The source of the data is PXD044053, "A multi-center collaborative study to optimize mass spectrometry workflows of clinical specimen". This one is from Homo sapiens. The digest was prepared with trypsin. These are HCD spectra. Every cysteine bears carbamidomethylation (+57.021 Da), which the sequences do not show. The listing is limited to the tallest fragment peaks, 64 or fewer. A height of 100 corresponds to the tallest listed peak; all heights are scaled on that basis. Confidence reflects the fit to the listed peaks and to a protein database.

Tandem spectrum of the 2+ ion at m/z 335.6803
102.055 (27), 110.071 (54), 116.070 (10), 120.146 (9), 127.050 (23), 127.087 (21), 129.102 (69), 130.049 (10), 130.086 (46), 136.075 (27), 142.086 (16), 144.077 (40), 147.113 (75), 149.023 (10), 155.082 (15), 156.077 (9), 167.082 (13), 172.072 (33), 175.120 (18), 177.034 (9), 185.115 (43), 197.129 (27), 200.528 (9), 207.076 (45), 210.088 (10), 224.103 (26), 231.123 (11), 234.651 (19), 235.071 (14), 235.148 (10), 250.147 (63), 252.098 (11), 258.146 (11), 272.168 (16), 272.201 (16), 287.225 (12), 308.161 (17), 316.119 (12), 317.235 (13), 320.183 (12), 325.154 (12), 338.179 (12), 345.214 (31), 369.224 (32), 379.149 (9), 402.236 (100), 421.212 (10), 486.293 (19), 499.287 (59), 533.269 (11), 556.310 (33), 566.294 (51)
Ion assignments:
mz,ion
129.102,y1-H2O
130.086,y1-NH3
144.077,a2
147.113,y1
172.072,b2
250.147,y5++
252.098,b3-NH3
345.214,y3
402.236,y4
499.287,y5
556.310,y6
Candidate peptides:
#1 NGPGPTK	0.95
Mass error: +2.2 ppm | Intensity explained: 43% | Backbone bonds with an ion: 5 of 6 | From protein: Fibronectin (FN1, P02751) | Organism: Homo sapiens | Observed mass: 669.346 Da | Order not shown by the fragments: P5-T6